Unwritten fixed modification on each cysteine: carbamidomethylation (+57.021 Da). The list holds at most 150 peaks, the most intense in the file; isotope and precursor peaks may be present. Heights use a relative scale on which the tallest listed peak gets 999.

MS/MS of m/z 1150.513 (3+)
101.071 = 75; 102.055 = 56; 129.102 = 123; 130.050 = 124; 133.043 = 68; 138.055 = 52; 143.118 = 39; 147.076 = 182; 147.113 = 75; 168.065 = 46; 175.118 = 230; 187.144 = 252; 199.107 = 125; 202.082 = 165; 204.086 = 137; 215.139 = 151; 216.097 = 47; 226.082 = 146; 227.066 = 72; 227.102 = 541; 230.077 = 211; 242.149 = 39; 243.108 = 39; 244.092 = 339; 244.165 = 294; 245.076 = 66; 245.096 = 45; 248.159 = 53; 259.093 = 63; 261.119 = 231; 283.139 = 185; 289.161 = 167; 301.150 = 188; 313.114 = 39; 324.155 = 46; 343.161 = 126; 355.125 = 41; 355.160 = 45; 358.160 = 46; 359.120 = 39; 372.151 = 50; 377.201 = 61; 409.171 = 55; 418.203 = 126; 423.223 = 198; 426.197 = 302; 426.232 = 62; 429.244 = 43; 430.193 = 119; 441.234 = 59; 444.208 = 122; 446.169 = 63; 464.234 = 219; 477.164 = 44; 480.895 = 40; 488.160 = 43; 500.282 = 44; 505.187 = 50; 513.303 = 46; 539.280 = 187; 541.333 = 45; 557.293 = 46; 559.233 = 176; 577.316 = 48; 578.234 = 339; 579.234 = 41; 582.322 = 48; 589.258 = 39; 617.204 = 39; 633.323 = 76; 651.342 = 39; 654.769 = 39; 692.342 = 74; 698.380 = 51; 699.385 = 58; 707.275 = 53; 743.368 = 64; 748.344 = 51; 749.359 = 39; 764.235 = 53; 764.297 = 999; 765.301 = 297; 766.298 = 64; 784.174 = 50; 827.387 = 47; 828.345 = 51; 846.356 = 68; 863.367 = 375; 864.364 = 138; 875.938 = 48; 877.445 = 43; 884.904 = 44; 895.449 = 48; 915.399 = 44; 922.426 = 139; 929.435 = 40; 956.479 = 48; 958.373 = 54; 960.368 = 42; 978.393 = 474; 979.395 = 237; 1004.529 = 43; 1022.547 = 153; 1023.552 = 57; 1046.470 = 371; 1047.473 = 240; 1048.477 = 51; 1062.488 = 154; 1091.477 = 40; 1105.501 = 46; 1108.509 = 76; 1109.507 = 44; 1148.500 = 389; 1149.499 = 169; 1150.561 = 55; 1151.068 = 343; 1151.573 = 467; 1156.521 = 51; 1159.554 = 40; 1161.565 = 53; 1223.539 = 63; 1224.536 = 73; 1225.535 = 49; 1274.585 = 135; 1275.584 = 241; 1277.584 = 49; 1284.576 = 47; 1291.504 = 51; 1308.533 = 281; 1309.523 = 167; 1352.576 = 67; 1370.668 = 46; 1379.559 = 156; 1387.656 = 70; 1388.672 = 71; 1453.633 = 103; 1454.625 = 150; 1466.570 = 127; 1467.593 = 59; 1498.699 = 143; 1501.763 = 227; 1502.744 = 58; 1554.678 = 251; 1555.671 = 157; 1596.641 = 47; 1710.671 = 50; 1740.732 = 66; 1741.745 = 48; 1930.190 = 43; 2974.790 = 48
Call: TLPEPVGTQVSMEEIQN[+0.9840]ESACGLDVGECENR 70% or TLPEPVGTQVSMEEIQNESACGLDVGECENR via the M+1 peak 20%
Species: Homo sapiens
Neutral mass: 3448.517 Da
Marked peaks, taking the likeliest candidate:
* 101.071 = imm Q
* 102.055 = imm E
* 133.043 = imm C(cam)
* 175.118 = y1
* 187.144 = a2
* 215.139 = b2
* 289.161 = y2
* 324.155 = internal PEP
* 418.203 = y3
* 423.223 = b4-H2O
* 441.234 = b4
* 446.169 = internal CGLD
* 477.164 = internal SMEE
* 578.234 = y4
* 579.234 = y4 iso1
* 582.322 = internal PVGTQV
* 654.769 = y11++
* 707.275 = y5
* 764.297 = y6
* 765.301 = y6 iso1
* 766.298 = y6 iso2
* 863.367 = y7
* 864.364 = y7 iso1
* 978.393 = y8
* 979.395 = y8 iso1
* 1004.529 = b10-H2O
* 1022.547 = b10
* 1023.552 = b10 iso1
* 1091.477 = y9
* 1148.500 = y10
* 1149.499 = y10 iso1
* 1291.504 = y11-NH3
* 1308.533 = y11
* 1379.559 = y12
* 1498.699 = b14
* 1710.671 = y15

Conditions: Organism: Homo sapiens. Recorded for this sample: method: strong cation exchange fractionation; extract: strong cation exchange peptide fraction; fraction: SCX fraction 3. Digestion was done with trypsin. Fragment ions were generated by HCD.